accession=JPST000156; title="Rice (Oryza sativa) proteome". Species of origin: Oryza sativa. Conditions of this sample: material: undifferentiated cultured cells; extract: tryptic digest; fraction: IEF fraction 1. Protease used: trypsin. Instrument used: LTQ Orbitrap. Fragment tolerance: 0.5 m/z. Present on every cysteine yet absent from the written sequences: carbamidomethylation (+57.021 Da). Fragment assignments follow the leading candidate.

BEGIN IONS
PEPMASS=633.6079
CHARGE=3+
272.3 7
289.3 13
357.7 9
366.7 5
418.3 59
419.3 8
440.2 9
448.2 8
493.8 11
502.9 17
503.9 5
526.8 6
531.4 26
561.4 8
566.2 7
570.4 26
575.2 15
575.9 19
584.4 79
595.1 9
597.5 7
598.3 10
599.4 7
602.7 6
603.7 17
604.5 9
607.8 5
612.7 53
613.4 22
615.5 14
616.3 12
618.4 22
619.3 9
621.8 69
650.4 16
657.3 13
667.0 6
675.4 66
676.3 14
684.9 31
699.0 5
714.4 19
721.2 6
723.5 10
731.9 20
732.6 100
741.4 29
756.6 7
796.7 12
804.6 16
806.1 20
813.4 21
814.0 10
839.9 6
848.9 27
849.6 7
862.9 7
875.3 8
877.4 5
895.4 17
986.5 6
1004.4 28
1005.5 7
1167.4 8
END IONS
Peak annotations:
272.3 → y2-NH3
289.3 → y2
366.7 → y7 2+
418.3 → y3
419.3 → y3 iso1
448.2 → y8 2+
493.8 → b9-H2O 2+
502.9 → b9 2+
531.4 → y4
561.4 → y10-H2O 2+
570.4 → y10 2+
584.4 → b10 2+
612.7 → b11 2+
618.4 → y5
619.3 → y5 iso1
675.4 → y6
676.3 → y6 iso1
684.9 → b13 2+
699.0 → y12 2+
714.4 → y7-H2O
732.6 → b14-H2O 2+ or y7
741.4 → b14 2+
756.6 → y13 2+
804.6 → y14-H2O 2+
806.1 → b15 2+
813.4 → y14 2+
848.9 → y15 2+
862.9 → b16 2+
875.3 → b8
877.4 → y8-H2O
895.4 → y8
986.5 → b9-H2O
1004.4 → b9
1005.5 → b9 iso1
1167.4 → b10
Leading candidate: DSANDRTDEYGGSLENR (almost certain, 99%)
Elemental formula: C74H115N25O34; Explained intensity: 68%; Protein: 12-oxophytodienoate reductase 1 (OPR1, Q84QK0); Protein positions: 195-211; Organism: Oryza sativa; Precursor neutral mass: 1897.802 Da; Residues the ladder does not order: D1-S2, R6-T7